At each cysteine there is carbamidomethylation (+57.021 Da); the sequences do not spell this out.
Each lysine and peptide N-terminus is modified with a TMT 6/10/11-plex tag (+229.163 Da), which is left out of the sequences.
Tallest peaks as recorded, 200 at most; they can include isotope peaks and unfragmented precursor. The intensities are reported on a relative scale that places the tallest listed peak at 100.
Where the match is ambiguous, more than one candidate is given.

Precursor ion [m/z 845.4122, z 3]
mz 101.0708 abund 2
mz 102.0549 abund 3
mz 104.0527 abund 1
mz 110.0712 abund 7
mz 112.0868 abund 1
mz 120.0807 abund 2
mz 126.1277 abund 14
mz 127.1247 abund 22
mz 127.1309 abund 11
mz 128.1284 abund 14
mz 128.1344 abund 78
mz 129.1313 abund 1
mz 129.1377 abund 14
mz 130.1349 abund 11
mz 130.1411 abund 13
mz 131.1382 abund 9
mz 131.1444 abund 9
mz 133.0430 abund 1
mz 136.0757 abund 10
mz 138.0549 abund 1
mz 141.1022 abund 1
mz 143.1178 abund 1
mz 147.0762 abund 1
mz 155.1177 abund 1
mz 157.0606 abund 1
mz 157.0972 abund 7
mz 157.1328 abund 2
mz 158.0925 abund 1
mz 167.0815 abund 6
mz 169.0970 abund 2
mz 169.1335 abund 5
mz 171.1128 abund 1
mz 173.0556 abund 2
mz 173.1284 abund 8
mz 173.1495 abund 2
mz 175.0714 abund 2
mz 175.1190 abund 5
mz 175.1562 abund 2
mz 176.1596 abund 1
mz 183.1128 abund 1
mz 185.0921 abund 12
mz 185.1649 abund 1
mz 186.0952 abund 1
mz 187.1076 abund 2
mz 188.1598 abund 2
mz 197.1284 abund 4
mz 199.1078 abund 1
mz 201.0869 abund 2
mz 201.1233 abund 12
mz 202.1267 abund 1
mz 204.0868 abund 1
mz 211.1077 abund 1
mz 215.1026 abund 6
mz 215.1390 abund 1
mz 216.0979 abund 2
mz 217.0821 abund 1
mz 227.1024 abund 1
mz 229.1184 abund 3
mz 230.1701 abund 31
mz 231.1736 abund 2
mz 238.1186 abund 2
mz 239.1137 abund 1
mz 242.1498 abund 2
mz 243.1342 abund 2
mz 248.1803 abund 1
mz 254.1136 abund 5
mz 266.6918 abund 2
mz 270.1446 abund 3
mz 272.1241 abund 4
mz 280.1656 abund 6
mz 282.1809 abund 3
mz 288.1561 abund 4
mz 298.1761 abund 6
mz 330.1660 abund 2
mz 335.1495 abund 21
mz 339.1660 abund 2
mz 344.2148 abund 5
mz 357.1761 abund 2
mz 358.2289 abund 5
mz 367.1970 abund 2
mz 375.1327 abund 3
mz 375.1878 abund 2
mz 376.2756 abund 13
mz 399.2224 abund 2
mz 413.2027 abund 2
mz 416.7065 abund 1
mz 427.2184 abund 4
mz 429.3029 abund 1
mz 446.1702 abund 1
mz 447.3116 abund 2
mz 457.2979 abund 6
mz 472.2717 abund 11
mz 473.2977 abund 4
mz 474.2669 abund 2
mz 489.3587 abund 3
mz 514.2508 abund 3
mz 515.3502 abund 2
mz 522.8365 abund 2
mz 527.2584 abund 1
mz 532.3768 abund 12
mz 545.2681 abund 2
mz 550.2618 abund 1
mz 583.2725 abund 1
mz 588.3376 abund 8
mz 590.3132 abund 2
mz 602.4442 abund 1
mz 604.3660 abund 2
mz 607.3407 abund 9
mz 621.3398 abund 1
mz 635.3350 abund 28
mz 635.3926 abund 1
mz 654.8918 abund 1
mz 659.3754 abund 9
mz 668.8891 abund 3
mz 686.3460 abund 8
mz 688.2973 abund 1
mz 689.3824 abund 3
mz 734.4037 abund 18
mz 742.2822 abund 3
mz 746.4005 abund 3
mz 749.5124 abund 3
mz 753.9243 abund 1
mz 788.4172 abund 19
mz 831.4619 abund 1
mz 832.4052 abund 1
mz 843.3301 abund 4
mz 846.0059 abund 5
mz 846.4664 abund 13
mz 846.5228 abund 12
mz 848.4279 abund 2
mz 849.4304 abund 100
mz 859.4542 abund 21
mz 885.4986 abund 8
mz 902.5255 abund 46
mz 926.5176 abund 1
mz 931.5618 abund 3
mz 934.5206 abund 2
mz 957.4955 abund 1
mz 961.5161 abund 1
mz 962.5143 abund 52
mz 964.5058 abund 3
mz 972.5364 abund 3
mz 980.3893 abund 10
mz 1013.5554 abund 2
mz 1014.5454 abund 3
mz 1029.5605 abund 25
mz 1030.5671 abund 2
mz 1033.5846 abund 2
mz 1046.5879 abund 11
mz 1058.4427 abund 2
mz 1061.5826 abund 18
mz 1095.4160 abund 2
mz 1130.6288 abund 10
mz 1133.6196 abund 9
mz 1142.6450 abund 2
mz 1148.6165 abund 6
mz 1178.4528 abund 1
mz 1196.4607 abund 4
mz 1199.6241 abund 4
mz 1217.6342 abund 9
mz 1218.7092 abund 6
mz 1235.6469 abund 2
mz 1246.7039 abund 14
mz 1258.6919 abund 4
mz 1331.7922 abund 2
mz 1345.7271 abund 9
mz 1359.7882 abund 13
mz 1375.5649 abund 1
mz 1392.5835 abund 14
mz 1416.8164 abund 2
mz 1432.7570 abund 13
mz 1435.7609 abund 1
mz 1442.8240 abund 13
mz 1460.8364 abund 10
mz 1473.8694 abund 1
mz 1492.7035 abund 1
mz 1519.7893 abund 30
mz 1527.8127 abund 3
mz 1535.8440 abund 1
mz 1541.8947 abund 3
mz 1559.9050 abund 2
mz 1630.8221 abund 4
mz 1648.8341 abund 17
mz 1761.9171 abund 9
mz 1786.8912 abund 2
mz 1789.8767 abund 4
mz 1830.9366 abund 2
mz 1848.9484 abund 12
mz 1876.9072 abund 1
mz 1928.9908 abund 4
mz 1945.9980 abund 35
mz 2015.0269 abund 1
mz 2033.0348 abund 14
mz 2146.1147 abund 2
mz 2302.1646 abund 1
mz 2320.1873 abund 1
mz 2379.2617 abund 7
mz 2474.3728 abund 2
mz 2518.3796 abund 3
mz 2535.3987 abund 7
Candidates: {"NLMAEALGIPVTDHTYEDCR": "99%"}
Calculated monoisotopic mass: 2533.2144 Da; Backbone bonds with an ion: 16 of 19; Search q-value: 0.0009; Taxon: Homo sapiens; Order not fixed by the main ion series: P10-V11, Y16-D18
Ion assignments: Imm-E at 102.0549, Imm-M at 104.0527, Imm-H at 110.0712, Imm-R-17 at 112.0868, reporter ion at 126.1277, reporter ion at 127.1247, reporter ion at 127.1309, reporter ion at 128.1284, reporter ion at 128.1344, reporter ion at 129.1313, reporter ion at 129.1377, reporter ion at 130.1349, reporter ion at 130.1411, reporter ion at 131.1382, reporter ion at 131.1444, Imm-C(cam) at 133.0430, Imm-Y at 136.0757, y1-17 at 158.0925, y1 at 175.1190, intact tag at 230.1701, intact tag+i at 231.1736, y2 at 335.1495, b1 at 344.2148, a2 at 429.3029, b2 at 457.2979, b3 at 588.3376, b4 at 659.3754, y5 at 742.2822, b5 at 788.4172, a6 at 831.4619, y6 at 843.3301, b6 at 859.4542, b7 at 972.5364, y7 at 980.3893, b8 at 1029.5605, b8+i at 1030.5671, y8 at 1095.4160, b9 at 1142.6450, y9-18 at 1178.4528, y9 at 1196.4607, y11-17 at 1375.5649, y11 at 1392.5835

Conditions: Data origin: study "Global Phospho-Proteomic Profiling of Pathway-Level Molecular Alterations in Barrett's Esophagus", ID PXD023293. Source species: Homo sapiens. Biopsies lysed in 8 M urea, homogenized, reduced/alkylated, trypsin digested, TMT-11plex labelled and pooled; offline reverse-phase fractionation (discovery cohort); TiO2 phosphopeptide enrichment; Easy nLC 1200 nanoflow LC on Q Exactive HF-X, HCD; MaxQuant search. Experimental condition: material: esophageal biopsy; multiplexed: Barrett's esophagus, paired adjacent normal and non-Barrett's control biopsies. The enzyme used for digestion was trypsin. What were the spectra measured on? Q Exactive HF-X. Multiply charged fragments may be listed at their singly charged m/z, since the data were charge-deconvoluted.